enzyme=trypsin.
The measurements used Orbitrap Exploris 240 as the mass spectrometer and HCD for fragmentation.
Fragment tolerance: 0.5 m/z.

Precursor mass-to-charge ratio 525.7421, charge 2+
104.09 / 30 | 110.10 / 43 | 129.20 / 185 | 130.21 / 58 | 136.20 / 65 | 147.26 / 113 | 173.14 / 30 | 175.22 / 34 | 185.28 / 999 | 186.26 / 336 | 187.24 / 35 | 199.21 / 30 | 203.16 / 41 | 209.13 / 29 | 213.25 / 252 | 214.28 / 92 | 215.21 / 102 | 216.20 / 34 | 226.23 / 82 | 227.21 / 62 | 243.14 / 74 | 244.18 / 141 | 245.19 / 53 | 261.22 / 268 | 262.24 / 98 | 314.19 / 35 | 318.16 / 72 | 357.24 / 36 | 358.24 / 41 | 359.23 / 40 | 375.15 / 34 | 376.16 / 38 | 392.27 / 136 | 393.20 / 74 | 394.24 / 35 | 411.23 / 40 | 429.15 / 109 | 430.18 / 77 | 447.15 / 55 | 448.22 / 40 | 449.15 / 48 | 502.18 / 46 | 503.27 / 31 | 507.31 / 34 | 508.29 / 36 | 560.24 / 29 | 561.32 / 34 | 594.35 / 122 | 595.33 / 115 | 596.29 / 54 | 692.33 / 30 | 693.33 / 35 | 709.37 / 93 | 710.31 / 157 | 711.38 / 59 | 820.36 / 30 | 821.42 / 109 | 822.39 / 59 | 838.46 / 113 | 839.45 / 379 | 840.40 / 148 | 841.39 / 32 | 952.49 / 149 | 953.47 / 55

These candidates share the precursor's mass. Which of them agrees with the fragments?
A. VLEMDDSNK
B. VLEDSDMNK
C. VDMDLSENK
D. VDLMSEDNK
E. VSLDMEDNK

VLEDSDMNK (B).

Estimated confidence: 0.99
Ion assignments: 104.09: M immonium, 129.20: y1-H2O, 147.26: y1, 185.28: a2, 213.25: b2, 243.14: y2-H2O, 244.18: y2-NH3, 261.22: y2, 314.19: a3, 392.27: y3, 507.31: y4, 594.35: y5, 692.33: y6-NH3, 709.37: y6, 820.36: y7-H2O, 821.42: y7-NH3, 822.39: y7-NH3 isotope, 838.46: y7